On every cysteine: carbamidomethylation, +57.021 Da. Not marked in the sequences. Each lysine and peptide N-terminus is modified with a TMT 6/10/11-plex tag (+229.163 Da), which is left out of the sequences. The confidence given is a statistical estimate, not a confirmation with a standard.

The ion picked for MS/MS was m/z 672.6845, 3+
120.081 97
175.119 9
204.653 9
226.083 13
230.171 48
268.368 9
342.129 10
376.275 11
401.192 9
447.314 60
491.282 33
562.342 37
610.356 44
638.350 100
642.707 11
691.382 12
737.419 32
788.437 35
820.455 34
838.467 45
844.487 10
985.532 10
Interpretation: GFGFVTFENPEDAK (near certain, 99%)
Modifications: only the fixed ones
Formula: C88[13C]8H140N18[15N]2O27
Precursor mass error: -4.4 ppm
Backbone bonds with an ion: 10 of 13
Species: Danio rerio
Fragment ions: 120.081 -> imm F, 230.171 -> cleaved tag, 342.129 -> int PED, 376.275 -> y1+, 447.314 -> y2+, 491.282 -> b3+, 562.342 -> y3+, 610.356 -> a4+, 638.350 -> b4+, 691.382 -> y4+, 737.419 -> b5+, 788.437 -> y5+, 820.455 -> b6-H2O+, 838.467 -> b6+, 985.532 -> b7+

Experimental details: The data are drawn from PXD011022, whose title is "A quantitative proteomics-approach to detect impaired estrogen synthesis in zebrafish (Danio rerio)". Origin (species): Danio rerio. Sample conditions: material: testis; time: 21 days exposure. Proteins were proteolysed with trypsin. Instrument = Q Exactive.